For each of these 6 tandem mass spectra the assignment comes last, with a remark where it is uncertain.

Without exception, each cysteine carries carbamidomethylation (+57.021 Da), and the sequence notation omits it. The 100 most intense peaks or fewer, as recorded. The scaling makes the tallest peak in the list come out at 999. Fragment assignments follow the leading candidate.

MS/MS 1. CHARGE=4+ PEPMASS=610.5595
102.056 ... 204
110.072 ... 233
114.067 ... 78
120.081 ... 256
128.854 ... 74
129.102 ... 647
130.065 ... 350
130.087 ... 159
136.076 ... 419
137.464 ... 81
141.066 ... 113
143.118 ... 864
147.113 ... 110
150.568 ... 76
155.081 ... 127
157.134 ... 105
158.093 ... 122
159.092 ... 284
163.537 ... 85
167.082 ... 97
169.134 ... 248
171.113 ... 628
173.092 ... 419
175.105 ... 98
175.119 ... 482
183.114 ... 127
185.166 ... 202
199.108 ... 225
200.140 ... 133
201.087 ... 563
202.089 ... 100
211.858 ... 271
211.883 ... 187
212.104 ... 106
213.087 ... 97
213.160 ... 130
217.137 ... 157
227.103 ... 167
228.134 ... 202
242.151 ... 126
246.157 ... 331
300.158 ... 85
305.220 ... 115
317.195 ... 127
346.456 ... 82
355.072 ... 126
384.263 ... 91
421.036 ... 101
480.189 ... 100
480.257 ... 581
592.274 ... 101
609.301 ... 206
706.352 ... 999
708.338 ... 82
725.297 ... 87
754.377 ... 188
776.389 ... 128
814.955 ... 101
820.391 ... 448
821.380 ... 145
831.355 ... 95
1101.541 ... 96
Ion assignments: 175.119 y1 +R, 246.157 y2 +A, 317.195 y3 +A, 480.257 y4 +Y, 706.352 y6 +PE, 820.391 y7 +N, 171.113 b2 +AV, 242.151 b3 +A, 708.338 b20(3+), 158.093 y1-NH3, 592.274 y5-NH3, 1101.541 y10-NH3, 143.118 a2, 199.108 int(PE-CO), 200.140 int(IN-CO), 212.104 int(NP), 227.103 int(PE), 228.134 int(IN), 102.056 immonium E, 110.072 immonium H, 136.076 immonium Y, 159.092 immonium W
Possible sequences:
1. AVAGLKENHGSAWNAINPEYAAR	highly likely, 90%
Modified residues: none
Mass error: -0.1 ppm
Explained intensity: 51%

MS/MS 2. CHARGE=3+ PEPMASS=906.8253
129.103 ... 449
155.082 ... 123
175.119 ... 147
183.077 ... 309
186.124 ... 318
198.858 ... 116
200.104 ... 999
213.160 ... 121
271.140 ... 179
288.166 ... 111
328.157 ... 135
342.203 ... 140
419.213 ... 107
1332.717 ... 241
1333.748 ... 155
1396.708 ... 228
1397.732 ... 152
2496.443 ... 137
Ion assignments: 175.119 y1 +R, 419.213 y3 +PM[Oxidation], 1396.708 y13, 200.104 b2 +AQ, 271.140 b3 +A, 183.077 b2-NH3, 186.124 int(GK), 213.160 int(VL), 342.203 int(LEV)
Possible sequences:
1. AQAQNALEVLVGKPIGSIGNLPEPM[Oxidation]R	about even, 60%

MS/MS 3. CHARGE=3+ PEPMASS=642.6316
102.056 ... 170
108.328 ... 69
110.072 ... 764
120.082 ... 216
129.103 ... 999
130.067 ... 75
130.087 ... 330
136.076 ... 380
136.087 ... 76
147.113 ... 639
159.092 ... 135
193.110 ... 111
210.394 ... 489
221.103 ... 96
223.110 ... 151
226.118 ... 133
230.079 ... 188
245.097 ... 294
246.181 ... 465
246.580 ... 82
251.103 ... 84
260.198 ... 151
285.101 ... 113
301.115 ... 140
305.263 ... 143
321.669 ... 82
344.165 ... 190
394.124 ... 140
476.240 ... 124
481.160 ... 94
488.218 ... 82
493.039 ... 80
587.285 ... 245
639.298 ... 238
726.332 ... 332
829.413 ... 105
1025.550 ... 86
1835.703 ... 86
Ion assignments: 147.113 y1 +K, 246.181 y2 +V, 476.240 y4 +DD, 639.298 y5 +Y, 726.332 y6 +S, 488.218 b4, 587.285 b5 +V, 829.413 b7 +LE, 129.103 y1-H2O, 130.087 y1-NH3, 226.118 b2-H2O, 301.115 int(ADN), 344.165 int(PM[Oxidation]V), 394.124 int(YDD), 481.160 int(SYDD), 102.056 immonium E, 136.076 immonium Y
Possible sequences:
1. DKPM[Oxidation]VLEADNASYDDVK	almost certain, 99%
Modified residues: oxidation on M4
Mass error: +0.3 ppm
Explained intensity: 57%

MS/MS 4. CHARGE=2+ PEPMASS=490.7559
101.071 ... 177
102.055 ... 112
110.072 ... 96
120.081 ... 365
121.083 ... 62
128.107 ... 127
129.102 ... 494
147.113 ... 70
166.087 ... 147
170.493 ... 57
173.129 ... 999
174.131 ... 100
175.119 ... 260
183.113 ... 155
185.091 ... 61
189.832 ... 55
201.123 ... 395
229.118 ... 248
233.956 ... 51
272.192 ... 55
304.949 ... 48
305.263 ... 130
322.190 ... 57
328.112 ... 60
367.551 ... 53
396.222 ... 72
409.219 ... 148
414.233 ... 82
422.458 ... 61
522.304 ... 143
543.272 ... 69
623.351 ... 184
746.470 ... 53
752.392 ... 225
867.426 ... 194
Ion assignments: 175.119 y1 +R, 322.190 y2 +F, 409.219 y3 +S, 522.304 y4 +I, 623.351 y5 +T, 752.392 y6 +E, 867.426 y7 +D, 229.118 b2 +LD, 201.123 a2, 102.055 immonium E, 120.081 immonium F, 121.083 immonium F iso1
Possible sequences:
1. LDETISFR	almost certain, 99%
Modified residues: none
Mass error: -0.2 ppm
Explained intensity: 42%

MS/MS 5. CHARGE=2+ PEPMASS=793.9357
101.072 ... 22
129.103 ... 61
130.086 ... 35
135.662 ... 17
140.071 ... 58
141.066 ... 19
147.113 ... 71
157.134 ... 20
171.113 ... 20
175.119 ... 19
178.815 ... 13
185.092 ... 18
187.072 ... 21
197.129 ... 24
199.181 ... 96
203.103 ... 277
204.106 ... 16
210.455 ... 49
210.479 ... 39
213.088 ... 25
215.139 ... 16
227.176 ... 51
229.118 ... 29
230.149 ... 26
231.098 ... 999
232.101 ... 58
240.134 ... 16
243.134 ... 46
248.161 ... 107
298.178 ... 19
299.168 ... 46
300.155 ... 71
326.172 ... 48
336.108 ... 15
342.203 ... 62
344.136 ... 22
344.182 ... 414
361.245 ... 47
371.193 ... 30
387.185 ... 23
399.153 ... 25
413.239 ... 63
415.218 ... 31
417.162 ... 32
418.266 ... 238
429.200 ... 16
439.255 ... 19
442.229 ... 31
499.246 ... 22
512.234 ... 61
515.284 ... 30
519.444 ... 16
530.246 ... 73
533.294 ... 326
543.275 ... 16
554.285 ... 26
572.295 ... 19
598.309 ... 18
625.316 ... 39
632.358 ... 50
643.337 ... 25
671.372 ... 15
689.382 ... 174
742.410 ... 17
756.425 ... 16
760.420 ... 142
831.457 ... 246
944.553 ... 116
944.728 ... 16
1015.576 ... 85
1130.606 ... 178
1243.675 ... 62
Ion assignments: 147.113 y1 +K, 248.161 y2 +T, 361.245 y3 +L, 418.266 y4 +G, 533.294 y5 +D, 632.358 y6 +V, 689.382 y7 +G, 760.420 y8 +A, 831.457 y9 +A, 1015.576 y11 +AI, 1130.606 y12 +D, 231.098 b2 +TE, 344.182 b3 +L, 572.295 b5 +ID, 643.337 b6 +A, 129.103 y1-H2O, 130.086 y1-NH3, 230.149 y2-H2O, 515.284 y5-H2O, 671.372 y7-H2O, 742.410 y8-H2O, 213.088 b2-H2O, 326.172 b3-H2O, 439.255 b4-H2O, 554.285 b5-H2O, 625.316 b6-H2O, 203.103 a2, 171.113 int(GL), 187.072 int(DA), 197.129 int(LT-H2O), 199.181 int(LI-CO), 215.139 int(LT), 227.176 int(LI), 229.118 int(ID), 243.134 int(EL), 300.155 int(IDA), 342.203 int(LID), 371.193 int(DAIA), 387.185 int(DGLT), 413.239 int(LIDA), 204.106 a2 iso1, 232.101 b2 iso1
Possible sequences:
1. TELIDAIAAGVDGLTK	almost certain, 99%
Modified residues: none
Mass error: +0.3 ppm
Explained intensity: 82%

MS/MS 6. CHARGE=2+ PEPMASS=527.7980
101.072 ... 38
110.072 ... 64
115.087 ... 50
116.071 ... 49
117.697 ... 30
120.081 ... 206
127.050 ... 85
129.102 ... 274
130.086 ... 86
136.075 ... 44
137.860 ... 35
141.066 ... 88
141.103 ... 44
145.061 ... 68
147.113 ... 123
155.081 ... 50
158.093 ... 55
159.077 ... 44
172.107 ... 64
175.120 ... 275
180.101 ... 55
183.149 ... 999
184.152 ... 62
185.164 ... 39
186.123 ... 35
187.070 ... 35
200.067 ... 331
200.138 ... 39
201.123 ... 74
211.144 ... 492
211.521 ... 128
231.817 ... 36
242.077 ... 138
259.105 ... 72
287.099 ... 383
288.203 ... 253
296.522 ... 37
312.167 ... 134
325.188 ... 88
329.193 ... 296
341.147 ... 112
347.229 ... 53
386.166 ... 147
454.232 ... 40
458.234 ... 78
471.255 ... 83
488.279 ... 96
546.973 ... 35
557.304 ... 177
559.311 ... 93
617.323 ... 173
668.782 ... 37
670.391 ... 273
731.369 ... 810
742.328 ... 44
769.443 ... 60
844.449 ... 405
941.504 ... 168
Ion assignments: 175.120 y1 +R, 288.203 y2 +L, 488.279 y4 +AE, 617.323 y5 +E, 731.369 y6 +N, 844.449 y7 +I, 941.504 y8 +P, 471.255 y8(2+), 211.144 b2 +IP, 158.093 y1-NH3, 183.149 a2, 325.188 int(PIN), 454.232 int(PINE), 184.152 a2 iso1
Possible sequences:
1. IPINEAELR	almost certain, 99%
Modified residues: none
Mass error: -0.4 ppm
Explained intensity: 48%

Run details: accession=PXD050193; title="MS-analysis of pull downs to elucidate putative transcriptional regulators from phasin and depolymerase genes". The specimen is from Cupriavidus necator H16. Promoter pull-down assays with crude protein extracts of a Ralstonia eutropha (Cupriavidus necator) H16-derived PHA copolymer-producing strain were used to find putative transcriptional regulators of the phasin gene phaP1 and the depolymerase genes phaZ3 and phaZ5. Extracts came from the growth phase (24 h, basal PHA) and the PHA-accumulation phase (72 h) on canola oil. Peptides were generated by digestion with trypsin. The experiment used Q Exactive HF as its mass spectrometer. These are deconvoluted peaks, so an ion of higher charge, the precursor included, can appear at its 1+ m/z.